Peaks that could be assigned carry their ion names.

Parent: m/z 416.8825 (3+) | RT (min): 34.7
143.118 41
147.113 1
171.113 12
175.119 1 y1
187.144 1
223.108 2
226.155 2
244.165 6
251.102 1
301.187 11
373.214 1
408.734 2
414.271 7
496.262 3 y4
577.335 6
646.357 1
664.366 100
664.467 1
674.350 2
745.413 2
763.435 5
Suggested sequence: DGPAVALEPSHR
Chance of being right: 60%
Not ruled out: none of these, probability 40%
Observed mass: 1247.626 Da
Probable second peptide in the scan: AVSYLGPK (2+, m/z 417.74): y1 147.113, b2 171.113, y2 244.165, y3 301.187, y4 414.271, y5 577.335, y6 664.366, y7 763.435

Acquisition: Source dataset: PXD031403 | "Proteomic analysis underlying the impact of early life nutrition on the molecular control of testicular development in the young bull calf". The sample comes from Bos taurus. Sample details: material: testes parenchyma. The proteins were cleaved with trypsin. Spectra were recorded on Q Exactive using HCD fragmentation.